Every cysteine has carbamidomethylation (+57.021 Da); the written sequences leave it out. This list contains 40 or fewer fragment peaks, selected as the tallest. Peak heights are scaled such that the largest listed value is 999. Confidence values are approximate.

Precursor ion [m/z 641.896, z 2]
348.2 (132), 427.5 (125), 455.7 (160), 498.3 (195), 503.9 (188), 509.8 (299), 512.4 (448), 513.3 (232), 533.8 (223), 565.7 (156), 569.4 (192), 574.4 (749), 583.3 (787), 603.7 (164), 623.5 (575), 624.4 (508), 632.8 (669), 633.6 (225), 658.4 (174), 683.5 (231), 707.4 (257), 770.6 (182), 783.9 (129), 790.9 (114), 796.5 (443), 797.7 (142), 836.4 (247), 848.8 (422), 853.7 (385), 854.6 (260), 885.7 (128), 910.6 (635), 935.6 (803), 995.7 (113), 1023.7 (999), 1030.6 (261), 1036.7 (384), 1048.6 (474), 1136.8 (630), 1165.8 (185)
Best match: GAIRDGLINLIK (weak); GAIRDGLINIIK (weak)
These differ only by I and L, which have the same mass.
Neutral mass: 1281.777 Da
Marked peaks, assuming the first:
348.2 132 unassigned
427.5 125 unassigned
455.7 160 unassigned
498.3 195 unassigned
503.9 188 unassigned
509.8 299 unassigned
512.4 448 b10^2 or y9-H2O^2
513.3 232 b5
533.8 223 unassigned
565.7 156 unassigned
569.4 192 unassigned
574.4 749 unassigned
583.3 787 unassigned
603.7 164 unassigned
623.5 575 unassigned
624.4 508 unassigned
632.8 669 parent-H2O^2
633.6 225 unassigned
658.4 174 unassigned
683.5 231 b7
707.4 257 unassigned
770.6 182 y7
783.9 129 unassigned
790.9 114 unassigned
796.5 443 b8
797.7 142 b8 iso1
836.4 247 unassigned
848.8 422 unassigned
853.7 385 unassigned
854.6 260 unassigned
885.7 128 y8
910.6 635 b9
935.6 803 unassigned
995.7 113 a10
1023.7 999 b10
1030.6 261 unassigned
1036.7 384 unassigned
1048.6 474 unassigned
1136.8 630 b11
1165.8 185 unassigned

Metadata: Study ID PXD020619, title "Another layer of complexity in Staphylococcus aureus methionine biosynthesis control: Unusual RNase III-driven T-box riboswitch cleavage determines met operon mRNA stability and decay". The sample was taken from Staphylococcus aureus subsp. aureus str. Newman. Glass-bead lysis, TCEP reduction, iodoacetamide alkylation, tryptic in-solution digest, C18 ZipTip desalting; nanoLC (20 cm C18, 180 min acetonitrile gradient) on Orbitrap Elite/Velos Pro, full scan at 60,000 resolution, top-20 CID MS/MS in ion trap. Experimental condition: strain: Newman; material: cells; medium: chemically defined medium without methionine; treatment: methionine addition after methionine deprivation; dose: 10 mM methionine. Protein digestion was performed with trypsin. MS2 resolution: low (0.5 m/z tolerance).